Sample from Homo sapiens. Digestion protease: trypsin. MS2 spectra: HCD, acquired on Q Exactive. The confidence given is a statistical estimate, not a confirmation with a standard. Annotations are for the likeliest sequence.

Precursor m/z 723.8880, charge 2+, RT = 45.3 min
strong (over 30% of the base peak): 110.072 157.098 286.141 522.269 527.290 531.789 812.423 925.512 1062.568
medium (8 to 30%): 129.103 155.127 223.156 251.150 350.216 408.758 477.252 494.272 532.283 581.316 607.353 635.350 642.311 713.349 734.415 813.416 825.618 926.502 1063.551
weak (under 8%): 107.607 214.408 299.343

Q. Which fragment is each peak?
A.
527.290 → y5
642.311 → y6
713.349 → y7
812.423 → y8
925.512 → y9
1062.568 → y10
531.789 → y10^2
581.316 → y11^2
157.098 → b2
286.141 → b3
522.269 → b5
635.350 → b6
734.415 → b7
129.103 → a2
494.272 → a5
223.156 → internal-HI-CO
251.150 → internal-HI
110.072 → Imm-H

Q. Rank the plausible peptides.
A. GVEVHIVADATSSR(+6)
ID confidence: confident, 99%
Lower-ranked matches: none found

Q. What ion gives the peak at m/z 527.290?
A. m/z 527.290 is labelled y5, which refers to the last 5 residues (ATSSR), charge 1+.